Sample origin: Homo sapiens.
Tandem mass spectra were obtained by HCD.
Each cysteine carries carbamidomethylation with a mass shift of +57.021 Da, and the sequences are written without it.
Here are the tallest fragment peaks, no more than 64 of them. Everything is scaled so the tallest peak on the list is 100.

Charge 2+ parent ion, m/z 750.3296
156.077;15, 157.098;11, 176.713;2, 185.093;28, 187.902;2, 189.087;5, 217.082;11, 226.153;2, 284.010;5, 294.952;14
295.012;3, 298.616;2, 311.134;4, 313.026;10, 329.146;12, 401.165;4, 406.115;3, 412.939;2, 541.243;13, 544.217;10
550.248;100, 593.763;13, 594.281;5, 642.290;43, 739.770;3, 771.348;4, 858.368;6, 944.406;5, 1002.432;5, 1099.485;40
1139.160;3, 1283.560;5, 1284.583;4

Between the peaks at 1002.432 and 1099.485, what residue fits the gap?
The two peaks differ by 97.053; this matches proline (P), residue mass 97.053.

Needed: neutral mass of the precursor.
1498.645 Da. Working: subtract the proton mass 1.00728 from the m/z, then multiply by 2.

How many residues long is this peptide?
The peptide is 15 residues long.

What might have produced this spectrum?
SEPSPGSSGGIMEQH - 99%

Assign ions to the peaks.
y1 156.077
y4 544.217
y7 771.348
y10 1002.432
y11 1099.485
y11(2+) 550.248
y12(2+) 593.763
y13 1283.560
y13(2+) 642.290
b2 217.082
b4 401.165
y11-H2O(2+) 541.243
a2 189.087
internal PS-CO 157.098
internal PS 185.093
internal SPGS 329.146

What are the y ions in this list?
y1, y4, y7, y10, y11, y12 and y13.

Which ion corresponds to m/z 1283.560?
m/z 1283.560 is y13: the last 13 residues (PSPGSSGGIMEQH), charge 1+.